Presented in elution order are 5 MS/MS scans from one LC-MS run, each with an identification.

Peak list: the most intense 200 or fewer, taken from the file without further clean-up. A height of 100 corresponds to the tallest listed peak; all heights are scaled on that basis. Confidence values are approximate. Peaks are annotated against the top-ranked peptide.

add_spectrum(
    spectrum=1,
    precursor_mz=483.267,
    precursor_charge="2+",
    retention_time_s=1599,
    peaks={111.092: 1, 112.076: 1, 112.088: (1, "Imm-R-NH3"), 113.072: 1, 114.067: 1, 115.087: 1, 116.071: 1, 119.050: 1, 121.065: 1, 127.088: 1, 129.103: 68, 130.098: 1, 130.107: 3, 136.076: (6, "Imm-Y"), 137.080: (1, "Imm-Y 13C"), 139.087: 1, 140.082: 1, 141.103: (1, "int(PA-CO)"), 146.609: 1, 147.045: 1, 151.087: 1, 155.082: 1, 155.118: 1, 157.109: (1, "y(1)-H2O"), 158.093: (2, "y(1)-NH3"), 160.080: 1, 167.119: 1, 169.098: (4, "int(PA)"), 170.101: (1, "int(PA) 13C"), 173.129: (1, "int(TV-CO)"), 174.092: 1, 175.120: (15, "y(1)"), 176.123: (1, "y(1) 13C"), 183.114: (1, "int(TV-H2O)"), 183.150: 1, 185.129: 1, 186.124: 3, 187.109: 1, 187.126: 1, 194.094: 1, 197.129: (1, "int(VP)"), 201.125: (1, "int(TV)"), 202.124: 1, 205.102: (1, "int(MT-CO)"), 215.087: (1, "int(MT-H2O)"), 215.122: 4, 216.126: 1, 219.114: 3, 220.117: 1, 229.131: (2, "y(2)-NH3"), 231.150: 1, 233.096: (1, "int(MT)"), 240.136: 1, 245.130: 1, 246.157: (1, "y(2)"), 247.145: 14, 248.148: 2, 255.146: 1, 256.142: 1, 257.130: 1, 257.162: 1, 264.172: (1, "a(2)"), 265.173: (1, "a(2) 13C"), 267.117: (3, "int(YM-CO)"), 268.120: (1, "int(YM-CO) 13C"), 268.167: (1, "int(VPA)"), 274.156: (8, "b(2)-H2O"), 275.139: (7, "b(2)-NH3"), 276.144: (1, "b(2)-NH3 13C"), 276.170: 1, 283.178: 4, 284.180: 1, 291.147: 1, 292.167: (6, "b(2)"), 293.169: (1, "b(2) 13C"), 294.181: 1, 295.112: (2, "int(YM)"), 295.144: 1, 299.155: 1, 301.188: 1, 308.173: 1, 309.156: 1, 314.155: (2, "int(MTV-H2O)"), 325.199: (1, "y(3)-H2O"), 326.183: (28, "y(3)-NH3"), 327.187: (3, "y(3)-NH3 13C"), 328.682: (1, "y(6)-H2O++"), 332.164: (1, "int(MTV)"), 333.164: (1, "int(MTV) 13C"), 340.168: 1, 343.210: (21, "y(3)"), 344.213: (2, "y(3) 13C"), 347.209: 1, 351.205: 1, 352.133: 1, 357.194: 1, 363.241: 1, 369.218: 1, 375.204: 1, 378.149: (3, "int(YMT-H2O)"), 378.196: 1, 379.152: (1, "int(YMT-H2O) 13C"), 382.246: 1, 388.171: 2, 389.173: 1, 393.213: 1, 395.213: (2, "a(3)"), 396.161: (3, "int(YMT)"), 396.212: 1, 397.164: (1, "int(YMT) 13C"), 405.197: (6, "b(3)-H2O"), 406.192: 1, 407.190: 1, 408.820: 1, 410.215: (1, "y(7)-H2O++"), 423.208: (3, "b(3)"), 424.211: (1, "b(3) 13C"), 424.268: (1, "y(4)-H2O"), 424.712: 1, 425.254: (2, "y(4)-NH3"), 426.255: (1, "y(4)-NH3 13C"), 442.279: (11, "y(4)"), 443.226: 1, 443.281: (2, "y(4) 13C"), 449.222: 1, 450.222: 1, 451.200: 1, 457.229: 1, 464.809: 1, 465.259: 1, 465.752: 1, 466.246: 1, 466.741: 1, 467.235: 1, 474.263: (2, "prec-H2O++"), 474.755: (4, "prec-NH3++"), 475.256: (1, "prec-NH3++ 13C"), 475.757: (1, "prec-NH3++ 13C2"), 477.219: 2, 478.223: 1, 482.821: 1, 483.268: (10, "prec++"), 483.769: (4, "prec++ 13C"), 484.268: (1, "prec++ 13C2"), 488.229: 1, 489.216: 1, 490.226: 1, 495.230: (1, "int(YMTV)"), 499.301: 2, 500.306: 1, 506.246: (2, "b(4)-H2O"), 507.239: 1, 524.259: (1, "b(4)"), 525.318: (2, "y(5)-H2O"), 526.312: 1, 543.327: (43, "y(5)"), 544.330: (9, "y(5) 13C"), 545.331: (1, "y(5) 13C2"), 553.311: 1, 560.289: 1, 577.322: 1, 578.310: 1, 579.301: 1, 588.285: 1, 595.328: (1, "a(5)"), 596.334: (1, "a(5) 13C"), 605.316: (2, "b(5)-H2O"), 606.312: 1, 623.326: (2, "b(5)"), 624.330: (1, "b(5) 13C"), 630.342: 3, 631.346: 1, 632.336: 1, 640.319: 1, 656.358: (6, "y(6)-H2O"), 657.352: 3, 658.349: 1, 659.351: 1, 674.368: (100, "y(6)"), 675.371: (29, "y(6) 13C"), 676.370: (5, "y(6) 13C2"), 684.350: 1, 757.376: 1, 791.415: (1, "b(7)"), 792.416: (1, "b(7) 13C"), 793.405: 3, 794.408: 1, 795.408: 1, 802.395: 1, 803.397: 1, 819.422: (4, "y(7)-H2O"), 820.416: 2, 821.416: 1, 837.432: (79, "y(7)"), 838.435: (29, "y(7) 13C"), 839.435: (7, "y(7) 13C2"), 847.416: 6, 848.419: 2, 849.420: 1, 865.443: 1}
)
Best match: KYMTVPAR [99%]
Matched intensity: 76%
Bond coverage: 7 of 7
Species: Homo sapiens
Neutral mass: 964.519 Da

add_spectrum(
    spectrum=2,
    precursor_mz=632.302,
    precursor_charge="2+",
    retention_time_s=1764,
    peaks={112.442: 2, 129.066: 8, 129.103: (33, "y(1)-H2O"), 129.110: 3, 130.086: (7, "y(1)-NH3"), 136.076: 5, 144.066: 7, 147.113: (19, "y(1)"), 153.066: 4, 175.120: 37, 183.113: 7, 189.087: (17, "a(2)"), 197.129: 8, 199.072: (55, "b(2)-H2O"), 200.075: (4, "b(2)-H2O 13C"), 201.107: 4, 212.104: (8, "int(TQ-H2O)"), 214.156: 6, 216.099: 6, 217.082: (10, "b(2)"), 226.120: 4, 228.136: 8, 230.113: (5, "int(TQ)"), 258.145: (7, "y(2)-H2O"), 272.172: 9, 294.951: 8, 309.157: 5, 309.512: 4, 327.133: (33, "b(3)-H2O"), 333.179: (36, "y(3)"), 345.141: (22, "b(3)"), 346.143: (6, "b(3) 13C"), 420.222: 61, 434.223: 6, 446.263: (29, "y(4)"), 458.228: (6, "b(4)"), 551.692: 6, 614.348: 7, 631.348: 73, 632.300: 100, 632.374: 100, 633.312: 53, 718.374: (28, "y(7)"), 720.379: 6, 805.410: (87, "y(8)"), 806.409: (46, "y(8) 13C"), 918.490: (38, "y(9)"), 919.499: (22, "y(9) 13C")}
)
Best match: DTQLSSGQLGEK picked at isotope +1 [90%]
Matched intensity: 49%
Bond coverage: 7 of 11
Species: Homo sapiens
Neutral mass: 1262.589 Da (M+1 peak)

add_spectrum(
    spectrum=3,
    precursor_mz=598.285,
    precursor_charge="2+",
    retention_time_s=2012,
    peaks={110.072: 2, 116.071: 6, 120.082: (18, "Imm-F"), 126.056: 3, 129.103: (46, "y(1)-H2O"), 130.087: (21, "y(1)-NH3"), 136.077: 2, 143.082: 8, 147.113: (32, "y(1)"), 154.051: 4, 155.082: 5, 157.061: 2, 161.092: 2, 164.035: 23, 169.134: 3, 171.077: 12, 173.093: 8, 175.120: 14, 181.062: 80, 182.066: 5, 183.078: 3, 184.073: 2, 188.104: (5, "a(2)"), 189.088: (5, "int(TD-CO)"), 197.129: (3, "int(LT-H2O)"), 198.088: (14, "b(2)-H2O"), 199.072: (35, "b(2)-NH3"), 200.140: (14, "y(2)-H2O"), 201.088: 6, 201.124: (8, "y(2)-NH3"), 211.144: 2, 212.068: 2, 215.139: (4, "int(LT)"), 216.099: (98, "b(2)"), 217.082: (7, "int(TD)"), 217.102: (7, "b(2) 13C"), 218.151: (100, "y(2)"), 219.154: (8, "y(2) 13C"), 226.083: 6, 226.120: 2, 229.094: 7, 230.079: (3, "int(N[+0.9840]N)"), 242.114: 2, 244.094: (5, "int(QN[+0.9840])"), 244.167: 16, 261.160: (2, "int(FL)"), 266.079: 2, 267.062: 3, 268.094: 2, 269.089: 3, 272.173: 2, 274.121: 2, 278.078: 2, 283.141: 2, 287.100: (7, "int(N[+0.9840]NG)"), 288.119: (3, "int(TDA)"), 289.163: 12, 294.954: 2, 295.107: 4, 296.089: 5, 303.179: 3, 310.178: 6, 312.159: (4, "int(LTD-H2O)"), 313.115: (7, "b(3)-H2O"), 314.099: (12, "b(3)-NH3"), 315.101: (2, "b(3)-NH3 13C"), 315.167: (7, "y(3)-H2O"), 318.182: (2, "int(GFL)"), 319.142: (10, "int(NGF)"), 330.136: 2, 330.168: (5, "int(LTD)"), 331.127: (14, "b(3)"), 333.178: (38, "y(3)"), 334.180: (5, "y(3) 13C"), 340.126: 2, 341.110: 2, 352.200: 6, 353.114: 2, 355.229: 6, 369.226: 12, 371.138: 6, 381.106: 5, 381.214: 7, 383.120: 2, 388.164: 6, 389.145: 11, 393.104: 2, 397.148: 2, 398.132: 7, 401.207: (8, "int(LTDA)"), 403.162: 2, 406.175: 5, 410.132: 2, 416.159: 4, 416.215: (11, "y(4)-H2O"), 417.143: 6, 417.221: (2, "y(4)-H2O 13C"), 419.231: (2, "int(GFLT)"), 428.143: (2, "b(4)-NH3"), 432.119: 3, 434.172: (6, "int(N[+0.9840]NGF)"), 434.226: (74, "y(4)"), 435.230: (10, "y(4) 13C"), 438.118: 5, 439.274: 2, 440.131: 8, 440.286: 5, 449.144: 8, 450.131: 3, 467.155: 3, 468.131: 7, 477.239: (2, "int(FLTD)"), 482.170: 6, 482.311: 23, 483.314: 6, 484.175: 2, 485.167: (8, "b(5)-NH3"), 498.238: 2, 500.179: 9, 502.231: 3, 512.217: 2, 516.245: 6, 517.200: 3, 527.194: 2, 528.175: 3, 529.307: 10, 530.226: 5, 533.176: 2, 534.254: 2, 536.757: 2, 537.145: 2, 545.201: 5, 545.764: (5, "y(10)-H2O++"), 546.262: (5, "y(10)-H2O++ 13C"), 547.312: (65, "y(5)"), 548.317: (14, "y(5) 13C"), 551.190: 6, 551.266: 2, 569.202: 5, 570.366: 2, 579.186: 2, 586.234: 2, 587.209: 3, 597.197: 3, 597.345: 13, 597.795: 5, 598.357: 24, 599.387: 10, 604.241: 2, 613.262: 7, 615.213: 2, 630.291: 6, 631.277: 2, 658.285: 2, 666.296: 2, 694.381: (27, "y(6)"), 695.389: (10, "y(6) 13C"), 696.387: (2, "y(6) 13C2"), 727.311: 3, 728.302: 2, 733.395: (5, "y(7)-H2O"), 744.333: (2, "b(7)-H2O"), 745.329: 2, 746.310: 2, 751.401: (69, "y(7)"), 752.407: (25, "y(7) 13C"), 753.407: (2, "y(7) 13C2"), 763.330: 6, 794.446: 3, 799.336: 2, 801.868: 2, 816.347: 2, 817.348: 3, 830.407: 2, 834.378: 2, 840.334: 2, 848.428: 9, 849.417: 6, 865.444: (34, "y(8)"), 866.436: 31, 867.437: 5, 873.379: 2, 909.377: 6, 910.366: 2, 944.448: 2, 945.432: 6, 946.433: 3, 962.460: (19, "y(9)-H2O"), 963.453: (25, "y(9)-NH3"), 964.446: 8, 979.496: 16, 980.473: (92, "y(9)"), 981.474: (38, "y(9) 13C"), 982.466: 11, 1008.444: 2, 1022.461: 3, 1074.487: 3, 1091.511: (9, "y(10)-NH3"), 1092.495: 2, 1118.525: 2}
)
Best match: SQN[+0.9840]NGFLTDAK [98%]
Matched intensity: 60%
Bond coverage: 9 of 10
Species: Homo sapiens
Neutral mass: 1194.555 Da

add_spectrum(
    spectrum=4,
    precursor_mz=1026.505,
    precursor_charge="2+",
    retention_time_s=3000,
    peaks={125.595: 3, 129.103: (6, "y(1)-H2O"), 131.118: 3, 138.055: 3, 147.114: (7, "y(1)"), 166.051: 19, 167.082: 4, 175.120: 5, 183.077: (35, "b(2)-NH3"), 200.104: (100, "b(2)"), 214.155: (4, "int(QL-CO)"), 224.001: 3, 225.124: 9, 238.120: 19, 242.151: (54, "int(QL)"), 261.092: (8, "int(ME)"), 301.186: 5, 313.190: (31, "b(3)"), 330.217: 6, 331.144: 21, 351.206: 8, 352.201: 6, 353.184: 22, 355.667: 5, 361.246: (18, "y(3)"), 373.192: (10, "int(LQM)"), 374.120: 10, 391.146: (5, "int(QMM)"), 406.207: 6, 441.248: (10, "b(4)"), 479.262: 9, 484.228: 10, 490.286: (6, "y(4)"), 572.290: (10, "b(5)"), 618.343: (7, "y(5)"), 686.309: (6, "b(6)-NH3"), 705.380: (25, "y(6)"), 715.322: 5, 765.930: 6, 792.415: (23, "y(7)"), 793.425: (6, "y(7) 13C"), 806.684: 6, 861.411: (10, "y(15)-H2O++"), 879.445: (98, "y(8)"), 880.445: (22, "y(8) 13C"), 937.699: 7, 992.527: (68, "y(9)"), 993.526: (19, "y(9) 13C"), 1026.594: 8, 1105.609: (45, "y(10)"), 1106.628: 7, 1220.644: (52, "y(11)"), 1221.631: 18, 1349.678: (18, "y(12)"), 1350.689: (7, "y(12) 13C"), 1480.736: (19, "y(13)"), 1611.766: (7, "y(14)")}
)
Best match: AQLQMMEN[+0.9840]LISSSQETIK [99%]
Matched intensity: 76%
Bond coverage: 15 of 17
Species: Homo sapiens
Neutral mass: 2050.995 Da

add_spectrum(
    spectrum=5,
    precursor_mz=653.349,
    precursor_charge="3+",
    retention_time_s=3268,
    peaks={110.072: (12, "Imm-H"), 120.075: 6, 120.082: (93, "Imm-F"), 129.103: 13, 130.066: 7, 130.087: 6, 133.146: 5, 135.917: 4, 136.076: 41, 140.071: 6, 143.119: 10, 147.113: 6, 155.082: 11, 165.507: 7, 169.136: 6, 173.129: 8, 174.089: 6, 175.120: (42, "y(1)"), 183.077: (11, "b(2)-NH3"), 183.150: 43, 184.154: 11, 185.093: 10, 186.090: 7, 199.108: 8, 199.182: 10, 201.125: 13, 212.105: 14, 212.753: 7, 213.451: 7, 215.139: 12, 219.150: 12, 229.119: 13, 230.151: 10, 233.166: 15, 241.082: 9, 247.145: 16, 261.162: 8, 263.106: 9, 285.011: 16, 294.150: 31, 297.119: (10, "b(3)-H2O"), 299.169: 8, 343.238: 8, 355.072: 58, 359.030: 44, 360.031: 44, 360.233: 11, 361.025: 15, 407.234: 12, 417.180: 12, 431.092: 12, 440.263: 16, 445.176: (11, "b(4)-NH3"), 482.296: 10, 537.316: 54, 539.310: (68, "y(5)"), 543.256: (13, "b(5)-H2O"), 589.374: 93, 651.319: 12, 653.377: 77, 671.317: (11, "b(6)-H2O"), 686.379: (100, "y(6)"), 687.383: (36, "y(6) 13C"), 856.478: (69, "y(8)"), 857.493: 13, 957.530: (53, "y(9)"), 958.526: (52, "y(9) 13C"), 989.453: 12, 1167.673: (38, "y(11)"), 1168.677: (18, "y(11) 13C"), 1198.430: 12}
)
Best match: QADFVQTPITGIFGGHIR picked at isotope +1 [90%]
Matched intensity: 40%
Bond coverage: 6 of 17
Species: Homo sapiens
Neutral mass: 1957.025 Da (M+1 peak)

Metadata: The sample analysed here came from Homo sapiens. The protease here was trypsin. Fragmentation technique: HCD.